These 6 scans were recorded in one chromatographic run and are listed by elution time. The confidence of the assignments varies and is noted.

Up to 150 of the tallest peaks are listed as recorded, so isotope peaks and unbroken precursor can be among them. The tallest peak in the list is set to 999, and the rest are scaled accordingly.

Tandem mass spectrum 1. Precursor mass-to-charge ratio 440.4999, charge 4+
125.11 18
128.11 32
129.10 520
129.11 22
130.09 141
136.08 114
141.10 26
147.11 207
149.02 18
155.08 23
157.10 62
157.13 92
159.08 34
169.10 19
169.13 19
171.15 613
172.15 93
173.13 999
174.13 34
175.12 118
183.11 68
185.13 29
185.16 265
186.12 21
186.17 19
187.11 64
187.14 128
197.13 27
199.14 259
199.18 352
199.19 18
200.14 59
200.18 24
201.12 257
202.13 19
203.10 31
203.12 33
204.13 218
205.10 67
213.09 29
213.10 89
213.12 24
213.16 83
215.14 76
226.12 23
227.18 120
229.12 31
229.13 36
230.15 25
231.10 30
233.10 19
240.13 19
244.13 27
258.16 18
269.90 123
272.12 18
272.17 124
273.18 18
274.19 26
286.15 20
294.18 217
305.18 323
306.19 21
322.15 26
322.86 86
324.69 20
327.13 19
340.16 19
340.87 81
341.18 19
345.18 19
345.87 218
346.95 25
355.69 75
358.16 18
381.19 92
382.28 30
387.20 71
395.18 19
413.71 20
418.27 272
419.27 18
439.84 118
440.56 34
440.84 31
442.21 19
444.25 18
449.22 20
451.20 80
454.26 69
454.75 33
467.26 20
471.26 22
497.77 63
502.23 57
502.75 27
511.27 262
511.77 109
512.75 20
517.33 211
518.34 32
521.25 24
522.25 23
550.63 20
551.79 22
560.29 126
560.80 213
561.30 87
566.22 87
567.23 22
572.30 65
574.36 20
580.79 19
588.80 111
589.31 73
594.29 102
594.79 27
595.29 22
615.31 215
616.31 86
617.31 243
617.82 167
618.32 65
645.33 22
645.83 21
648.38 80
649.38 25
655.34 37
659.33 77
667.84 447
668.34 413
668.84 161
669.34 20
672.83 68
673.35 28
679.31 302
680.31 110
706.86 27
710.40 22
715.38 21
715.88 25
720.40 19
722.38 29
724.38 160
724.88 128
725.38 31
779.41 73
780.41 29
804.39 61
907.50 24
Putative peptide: VVILTGGPDKK[+57.0215]GNEFK, probability 50%; VVILTGGPDK[+57.0215]KGNEFK, probability 25%
The fragments leave the site open.
Peak assignments (first sequence): 129.10 = y1-H2O; 130.09 = y1-NH3; 147.11 = y1; 171.15 = a2; 172.15 = a2+i; 199.14 = b2; 294.18 = y2; 327.13 = GGPD internal; 341.18 = PDK internal; 454.26 = y7^2; 454.75 = y7^2+i; 560.29 = y9^2; 588.80 = y10^2; 589.31 = y10^2+i; 594.29 = y5; 595.29 = y5+i; 617.31 = y11^2; 617.82 = y11^2+i; 618.32 = y11^2+2i; 659.33 = y12-NH3^2; 667.84 = y12^2; 668.34 = y12^2+i; 668.84 = y12^2+2i; 669.34 = y12^2+3i; 715.38 = y13-H2O^2; 715.88 = y13-H2O^2+i; 724.38 = y13^2; 724.88 = y13^2+i; 725.38 = y13^2+2i; 779.41 = y6; 780.41 = y6+i; 907.50 = y7

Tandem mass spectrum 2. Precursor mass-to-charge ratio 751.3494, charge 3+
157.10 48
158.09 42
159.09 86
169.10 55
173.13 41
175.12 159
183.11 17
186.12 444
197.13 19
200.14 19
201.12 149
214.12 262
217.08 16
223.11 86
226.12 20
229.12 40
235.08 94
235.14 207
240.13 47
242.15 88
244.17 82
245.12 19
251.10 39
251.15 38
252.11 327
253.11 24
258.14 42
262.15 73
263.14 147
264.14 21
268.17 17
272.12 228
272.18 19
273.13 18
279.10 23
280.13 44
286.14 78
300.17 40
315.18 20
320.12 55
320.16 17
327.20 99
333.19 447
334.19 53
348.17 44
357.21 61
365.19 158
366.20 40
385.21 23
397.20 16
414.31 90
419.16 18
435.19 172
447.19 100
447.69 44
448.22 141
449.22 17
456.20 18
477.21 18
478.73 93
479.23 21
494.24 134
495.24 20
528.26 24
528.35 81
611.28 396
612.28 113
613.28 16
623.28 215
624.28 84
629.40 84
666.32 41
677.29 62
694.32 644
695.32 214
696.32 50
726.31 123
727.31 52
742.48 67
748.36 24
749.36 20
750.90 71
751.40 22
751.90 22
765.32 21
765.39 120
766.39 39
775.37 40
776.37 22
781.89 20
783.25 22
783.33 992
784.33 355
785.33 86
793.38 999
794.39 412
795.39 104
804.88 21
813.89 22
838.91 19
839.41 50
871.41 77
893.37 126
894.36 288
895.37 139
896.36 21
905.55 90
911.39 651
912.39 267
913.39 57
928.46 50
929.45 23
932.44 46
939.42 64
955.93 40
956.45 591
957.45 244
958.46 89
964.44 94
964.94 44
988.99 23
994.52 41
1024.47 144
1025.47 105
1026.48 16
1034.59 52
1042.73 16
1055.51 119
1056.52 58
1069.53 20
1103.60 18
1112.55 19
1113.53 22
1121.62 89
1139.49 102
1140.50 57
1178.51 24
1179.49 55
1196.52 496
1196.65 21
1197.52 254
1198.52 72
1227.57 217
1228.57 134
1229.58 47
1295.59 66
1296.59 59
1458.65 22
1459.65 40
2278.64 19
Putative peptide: NHLEEAVYVGDIQGDYDASR at M+1, probability 99%
Order not shown by the fragments: N1-H2
Peak assignments: 157.10 = VG internal; 158.09 = y1-NH3; 175.12 = y1; 201.12 = DI-CO internal; 229.12 = DI internal; 235.08 = b2-NH3; 235.14 = VY-CO internal; 242.15 = IQ internal; 245.12 = y2-NH3; 251.10 = DY-CO internal; 251.15 = HL internal; 252.11 = b2; 253.11 = b2+i; 262.15 = y2; 263.14 = VY internal; 264.14 = VY internal+i; 272.12 = VGD internal; 273.13 = VGD internal+i; 279.10 = DY internal; 286.14 = GDI internal; 315.18 = y3-H2O; 320.16 = YVG internal; 333.19 = y3; 334.19 = y3+i; 348.17 = b3-NH3; 365.19 = b3; 366.20 = b3+i; 385.21 = VGDI internal; 397.20 = b7^2; 435.19 = YVGD internal; 447.19 = y8-H2O^2; 447.69 = y8-H2O^2+i; 448.22 = y4; 449.22 = y4+i; 456.20 = y8^2; 477.21 = b4-NH3; 478.73 = b8^2; 479.23 = b8^2+i; 494.24 = b4; 495.24 = b4+i; 528.26 = b9^2; 611.28 = y5; 612.28 = y5+i; 613.28 = y5+2i; 623.28 = b5; 624.28 = b5+i; 666.32 = a6; 677.29 = b6-NH3; 694.32 = b6; 695.32 = b6+i; 696.32 = b6+2i; 726.31 = y6; 727.31 = y6+i; 765.32 = y7-H2O; 765.39 = a7; 766.39 = a7+i; 775.37 = b7-H2O; 783.33 = y7; 784.33 = y7+i; 785.33 = y7+2i; 793.38 = b7; 794.39 = b7+i; 795.39 = b7+2i; 893.37 = y8-H2O; 894.36 = y8-NH3; 895.37 = y8-NH3+i; 896.36 = y8-NH3+2i; 911.39 = y8; 912.39 = y8+i; 913.39 = y8+2i; 928.46 = a8; 929.45 = a8+i; 939.42 = b8-NH3; 956.45 = b8; 957.45 = b8+i; 958.46 = b8+2i; 1024.47 = y9; 1025.47 = y9+i; 1026.48 = y9+2i; 1055.51 = b9; 1056.52 = b9+i; 1112.55 = b10; 1139.49 = y10; 1140.50 = y10+i; 1178.51 = y11-H2O; 1179.49 = y11-NH3; 1196.52 = y11; 1197.52 = y11+i; 1198.52 = y11+2i; 1227.57 = b11; 1228.57 = b11+i; 1229.58 = b11+2i; 1295.59 = y12; 1296.59 = y12+i; 1458.65 = y13; 1459.65 = y13+i

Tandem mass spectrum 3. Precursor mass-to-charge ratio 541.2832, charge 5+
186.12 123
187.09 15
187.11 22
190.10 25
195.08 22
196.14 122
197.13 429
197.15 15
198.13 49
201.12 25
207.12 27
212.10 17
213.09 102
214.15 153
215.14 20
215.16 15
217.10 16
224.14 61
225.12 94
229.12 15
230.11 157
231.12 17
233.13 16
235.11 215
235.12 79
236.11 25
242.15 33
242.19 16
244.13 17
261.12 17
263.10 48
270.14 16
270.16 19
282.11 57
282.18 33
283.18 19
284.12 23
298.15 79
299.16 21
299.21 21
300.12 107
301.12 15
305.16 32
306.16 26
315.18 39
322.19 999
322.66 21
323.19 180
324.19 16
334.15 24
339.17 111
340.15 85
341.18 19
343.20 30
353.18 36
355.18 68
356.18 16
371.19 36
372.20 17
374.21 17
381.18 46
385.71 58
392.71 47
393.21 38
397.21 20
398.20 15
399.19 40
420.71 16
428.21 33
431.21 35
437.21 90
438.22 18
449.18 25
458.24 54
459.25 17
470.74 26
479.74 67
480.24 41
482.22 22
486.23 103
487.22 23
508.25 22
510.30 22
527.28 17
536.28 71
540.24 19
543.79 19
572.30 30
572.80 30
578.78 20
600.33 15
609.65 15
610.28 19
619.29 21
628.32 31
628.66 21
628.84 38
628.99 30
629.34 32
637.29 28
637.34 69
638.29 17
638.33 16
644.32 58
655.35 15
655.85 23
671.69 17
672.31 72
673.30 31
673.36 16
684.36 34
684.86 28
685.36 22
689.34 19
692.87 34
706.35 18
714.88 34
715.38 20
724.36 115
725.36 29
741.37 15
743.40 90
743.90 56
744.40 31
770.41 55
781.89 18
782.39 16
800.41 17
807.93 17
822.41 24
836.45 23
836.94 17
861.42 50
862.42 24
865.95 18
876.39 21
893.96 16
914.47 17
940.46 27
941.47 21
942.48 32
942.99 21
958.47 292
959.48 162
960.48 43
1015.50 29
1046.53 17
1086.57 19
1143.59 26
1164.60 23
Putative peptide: unknown

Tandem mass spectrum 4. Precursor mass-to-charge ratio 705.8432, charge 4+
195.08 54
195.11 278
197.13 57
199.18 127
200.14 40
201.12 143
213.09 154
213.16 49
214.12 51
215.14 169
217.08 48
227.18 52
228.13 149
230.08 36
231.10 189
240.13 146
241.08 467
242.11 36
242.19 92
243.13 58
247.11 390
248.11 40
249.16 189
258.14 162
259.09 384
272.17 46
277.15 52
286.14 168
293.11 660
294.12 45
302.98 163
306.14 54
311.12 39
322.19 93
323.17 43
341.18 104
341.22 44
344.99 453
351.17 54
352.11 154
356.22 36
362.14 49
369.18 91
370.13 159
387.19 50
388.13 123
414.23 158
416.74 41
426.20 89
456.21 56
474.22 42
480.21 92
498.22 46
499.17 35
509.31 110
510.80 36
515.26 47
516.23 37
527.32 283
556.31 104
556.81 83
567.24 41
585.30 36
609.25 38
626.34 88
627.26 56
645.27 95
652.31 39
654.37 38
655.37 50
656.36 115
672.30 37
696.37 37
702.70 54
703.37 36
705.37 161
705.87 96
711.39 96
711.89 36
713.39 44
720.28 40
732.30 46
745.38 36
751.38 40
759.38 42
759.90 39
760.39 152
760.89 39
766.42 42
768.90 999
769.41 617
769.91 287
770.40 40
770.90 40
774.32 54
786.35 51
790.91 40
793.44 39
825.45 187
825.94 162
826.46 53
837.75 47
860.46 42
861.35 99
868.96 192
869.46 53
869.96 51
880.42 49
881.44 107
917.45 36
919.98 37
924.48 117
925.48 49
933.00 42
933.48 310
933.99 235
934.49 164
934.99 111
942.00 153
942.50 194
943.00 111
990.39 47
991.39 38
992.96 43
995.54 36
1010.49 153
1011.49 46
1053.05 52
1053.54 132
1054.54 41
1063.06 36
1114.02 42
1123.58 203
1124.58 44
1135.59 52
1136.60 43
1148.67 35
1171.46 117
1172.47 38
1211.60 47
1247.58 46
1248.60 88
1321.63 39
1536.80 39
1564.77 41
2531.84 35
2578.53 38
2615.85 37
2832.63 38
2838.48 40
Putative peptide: N[+0.9840]GIKIEGLERPVNDISEKEEEEEY, probability 95%
Order not shown by the fragments: N1-I3, L8-R10, P11-V12, K18-E20
Peak assignments: 258.14 = a3; 286.14 = b3; 293.11 = y2-H2O; 294.12 = y2-H2O+i; 311.12 = y2; 369.18 = EKE-H2O internal; 370.13 = EEE-H2O internal; 387.19 = EKE internal; 388.13 = EEE internal; 414.23 = b4; 426.20 = PVND internal; 474.22 = SEKE internal; 509.31 = b5-H2O; 516.23 = EKEE internal; 527.32 = b5; 556.31 = b10^2; 556.81 = b10^2+i; 654.37 = b12^2; 656.36 = b6; 696.37 = b7-NH3; 711.39 = b13^2; 711.89 = b13^2+i; 713.39 = b7; 751.38 = b20^3; 759.90 = b14-H2O^2; 760.39 = b14-NH3^2; 760.89 = b14-NH3^2+i; 768.90 = b14^2; 769.41 = b14^2+i; 769.91 = b14^2+2i; 770.40 = b14^2+3i; 825.45 = b15^2; 825.94 = b15^2+i; 860.46 = b16-NH3^2; 868.96 = b16^2; 869.46 = b16^2+i; 869.96 = b16^2+2i; 880.42 = b23^3; 924.48 = b17-H2O^2; 933.48 = b17^2; 933.99 = b17^2+i; 934.49 = b17^2+2i; 934.99 = b17^2+3i; 1053.05 = b19-H2O^2; 1053.54 = b19-NH3^2; 1171.46 = y9; 1172.47 = y9+i; 1536.80 = b14

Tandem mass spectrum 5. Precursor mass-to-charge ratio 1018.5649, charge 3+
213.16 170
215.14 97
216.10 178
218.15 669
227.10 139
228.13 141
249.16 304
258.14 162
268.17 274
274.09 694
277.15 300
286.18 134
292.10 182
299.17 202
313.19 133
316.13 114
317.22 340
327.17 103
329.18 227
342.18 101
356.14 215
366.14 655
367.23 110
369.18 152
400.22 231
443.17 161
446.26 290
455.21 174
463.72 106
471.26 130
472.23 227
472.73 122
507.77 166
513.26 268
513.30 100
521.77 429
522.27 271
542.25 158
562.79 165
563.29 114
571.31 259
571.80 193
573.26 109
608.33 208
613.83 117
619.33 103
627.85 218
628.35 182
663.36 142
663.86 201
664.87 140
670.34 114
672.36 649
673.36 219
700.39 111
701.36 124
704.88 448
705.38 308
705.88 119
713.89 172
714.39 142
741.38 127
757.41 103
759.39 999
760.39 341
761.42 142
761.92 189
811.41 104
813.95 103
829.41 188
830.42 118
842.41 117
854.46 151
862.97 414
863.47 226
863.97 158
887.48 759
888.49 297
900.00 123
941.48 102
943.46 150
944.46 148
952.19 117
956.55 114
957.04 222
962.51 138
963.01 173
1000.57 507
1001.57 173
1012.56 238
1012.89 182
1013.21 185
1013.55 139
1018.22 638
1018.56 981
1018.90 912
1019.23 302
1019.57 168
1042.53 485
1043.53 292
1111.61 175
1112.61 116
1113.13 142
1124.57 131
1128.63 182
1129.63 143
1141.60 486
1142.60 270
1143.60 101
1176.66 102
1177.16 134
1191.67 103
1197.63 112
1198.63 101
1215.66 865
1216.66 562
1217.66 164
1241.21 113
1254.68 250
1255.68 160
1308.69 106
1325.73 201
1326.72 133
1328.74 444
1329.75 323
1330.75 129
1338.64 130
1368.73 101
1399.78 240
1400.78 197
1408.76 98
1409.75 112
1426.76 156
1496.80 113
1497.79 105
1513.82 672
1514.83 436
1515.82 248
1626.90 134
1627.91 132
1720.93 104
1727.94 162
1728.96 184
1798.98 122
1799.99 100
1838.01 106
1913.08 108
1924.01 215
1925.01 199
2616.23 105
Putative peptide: SLGSNNKQNVVLATINALSQLKSPEEVAK at M+1, probability 99%
Order not shown by the fragments: S1-G3, S4-N6, P24-E25, A28-K29
Peak assignments: 213.16 = VL internal; 215.14 = TI internal; 216.10 = SQ internal; 218.15 = y2; 227.10 = PE internal; 228.13 = IN internal; 258.14 = b3; 268.17 = LAT-H2O internal; 286.18 = LAT internal; 299.17 = INA internal; 313.19 = NVV internal; 317.22 = y3; 327.17 = b4-H2O; 329.18 = TIN internal; 342.18 = b7-H2O^2; 356.14 = PEE internal; 400.22 = ATIN internal; 443.17 = SPEE internal; 446.26 = y4; 455.21 = PEEV internal; 463.72 = b9-NH3^2; 472.23 = b9^2; 472.73 = b9^2+i; 513.26 = b10-NH3^2; 521.77 = b10^2; 522.27 = b10^2+i; 562.79 = b11-NH3^2; 563.29 = b11-NH3^2+i; 571.31 = b11^2; 573.26 = b6; 608.33 = y11^2; 619.33 = b12-NH3^2; 627.85 = b12^2; 628.35 = b12^2+i; 663.36 = b13^2; 663.86 = b13^2+i; 672.36 = y6; 673.36 = y6+i; 700.39 = y13^2; 701.36 = b7; 704.88 = b14-H2O^2; 705.38 = b14-H2O^2+i; 705.88 = b14-H2O^2+2i; 713.89 = b14^2; 714.39 = b14^2+i; 741.38 = y7-H2O; 757.41 = y14^2; 759.39 = y7; 760.39 = y7+i; 761.42 = b15-H2O^2; 761.92 = b15-H2O^2+i; 811.41 = b8-H2O; 813.95 = y15^2; 829.41 = b8; 830.42 = b8+i; 854.46 = b17-NH3^2; 862.97 = b17^2; 863.47 = b17^2+i; 863.97 = b17^2+2i; 887.48 = y8; 888.49 = y8+i; 900.00 = y17^2; 943.46 = b9; 944.46 = b9+i; 956.55 = y18^2; 957.04 = y18^2+i; 1000.57 = y9; 1001.57 = y9+i; 1012.56 = p-NH3^3; 1012.89 = p-NH3^3+i; 1018.22 = p^3; 1018.56 = p^3+i; 1018.90 = p^3+2i; 1019.23 = p^3+3i; 1042.53 = b10; 1043.53 = b10+i; 1111.61 = y10-NH3; 1112.61 = y10-NH3+i; 1124.57 = b11-NH3; 1128.63 = y10; 1129.63 = y10+i; 1141.60 = b11; 1142.60 = b11+i; 1143.60 = b11+2i; 1176.66 = y22^2; 1177.16 = y22^2+i; 1215.66 = y11; 1216.66 = y11+i; 1217.66 = y11+2i; 1254.68 = b12; 1255.68 = b12+i; 1308.69 = b13-NH3; 1325.73 = b13; 1328.74 = y12; 1329.75 = y12+i; 1330.75 = y12+2i; 1368.73 = b26^2; 1399.78 = y13; 1400.78 = y13+i; 1408.76 = b14-H2O; 1409.75 = b14-H2O+i; 1426.76 = b14; 1496.80 = y14-NH3; 1497.79 = y14-NH3+i; 1513.82 = y14; 1514.83 = y14+i; 1515.82 = y14+2i; 1626.90 = y15; 1627.91 = y15+i; 1727.94 = y16; 1798.98 = y17; 1799.99 = y17+i; 1838.01 = b18

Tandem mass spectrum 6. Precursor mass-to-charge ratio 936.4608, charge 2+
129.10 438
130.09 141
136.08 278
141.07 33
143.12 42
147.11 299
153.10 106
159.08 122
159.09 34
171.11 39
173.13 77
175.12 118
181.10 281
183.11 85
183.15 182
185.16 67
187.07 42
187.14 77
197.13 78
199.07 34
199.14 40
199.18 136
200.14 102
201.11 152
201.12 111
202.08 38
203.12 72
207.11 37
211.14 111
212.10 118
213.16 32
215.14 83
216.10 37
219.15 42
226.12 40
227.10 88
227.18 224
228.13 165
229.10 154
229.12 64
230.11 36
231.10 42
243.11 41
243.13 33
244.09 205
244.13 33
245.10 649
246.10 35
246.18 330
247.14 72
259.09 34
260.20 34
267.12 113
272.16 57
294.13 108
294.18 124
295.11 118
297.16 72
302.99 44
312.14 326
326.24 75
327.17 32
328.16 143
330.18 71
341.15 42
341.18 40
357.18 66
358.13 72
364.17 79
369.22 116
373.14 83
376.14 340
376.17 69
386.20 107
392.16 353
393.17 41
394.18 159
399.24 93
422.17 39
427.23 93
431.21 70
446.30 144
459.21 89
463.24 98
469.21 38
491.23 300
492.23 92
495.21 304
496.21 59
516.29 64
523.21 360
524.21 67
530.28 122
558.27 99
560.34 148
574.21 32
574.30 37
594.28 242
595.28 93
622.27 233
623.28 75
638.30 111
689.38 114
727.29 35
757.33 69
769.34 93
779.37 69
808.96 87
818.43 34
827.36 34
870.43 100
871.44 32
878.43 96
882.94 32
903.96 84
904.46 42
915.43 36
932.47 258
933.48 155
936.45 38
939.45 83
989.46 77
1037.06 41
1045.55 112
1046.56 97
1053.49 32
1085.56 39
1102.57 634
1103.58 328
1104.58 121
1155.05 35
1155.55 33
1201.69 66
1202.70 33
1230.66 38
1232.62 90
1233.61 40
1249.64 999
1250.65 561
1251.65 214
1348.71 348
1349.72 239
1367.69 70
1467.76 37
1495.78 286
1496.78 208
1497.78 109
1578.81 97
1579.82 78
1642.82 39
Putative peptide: MPM[+15.9949]FVFGLNEENSIVK at M+1, probability 75%; M[+15.9949]PMFVFGLNEENSIVK at M+1, probability 20%
The fragments leave the site open.
Peak assignments (first sequence): 129.10 = y1-H2O; 130.09 = y1-NH3; 147.11 = y1; 201.11 = a2; 229.10 = b2; 246.18 = y2; 312.14 = b3-CH4SO; 357.18 = LNE internal; 358.13 = b3-H2O; 373.14 = NEE internal; 376.14 = b3; 392.16 = PM[+15.9949]F internal; 393.17 = PM[+15.9949]F internal+i; 394.18 = M[+15.9949]FV internal; 446.30 = y4; 459.21 = b4-CH4SO; 491.23 = PM[+15.9949]FV internal; 492.23 = PM[+15.9949]FV internal+i; 495.21 = a4; 496.21 = a4+i; 523.21 = b4; 524.21 = b4+i; 558.27 = b5-CH4SO; 560.34 = y5; 594.28 = a5; 595.28 = a5+i; 622.27 = b5; 623.28 = b5+i; 638.30 = PM[+15.9949]FVF internal; 689.38 = y6; 769.34 = b6; 818.43 = y7; 870.43 = y15^2; 903.96 = p-CH4SO^2; 904.46 = p-CH4SO^2+i; 932.47 = y8; 933.48 = y8+i; 939.45 = b8; 1045.55 = y9; 1046.56 = y9+i; 1053.49 = b9; 1085.56 = y10-NH3; 1102.57 = y10; 1103.58 = y10+i; 1104.58 = y10+2i; 1232.62 = y11-NH3; 1249.64 = y11; 1250.65 = y11+i; 1251.65 = y11+2i; 1348.71 = y12; 1349.72 = y12+i; 1495.78 = y13; 1496.78 = y13+i; 1497.78 = y13+2i; 1578.81 = y14-CH4SO; 1579.82 = y14-CH4SO+i; 1642.82 = y14

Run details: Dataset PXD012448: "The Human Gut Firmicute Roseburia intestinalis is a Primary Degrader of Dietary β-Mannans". Species of origin: Roseburia intestinalis L1-82. Mid-exponential cultures; bead-beating lysis, TCA precipitation, SDS-PAGE cut into five slices, in-gel tryptic digestion, C18 ZipTip desalting; nanoLC-MS/MS on Q Exactive; MaxQuant label-free quantification. The peptides result from digestion with trypsin. Mass spectrometer Q Exactive, fragmentation HCD.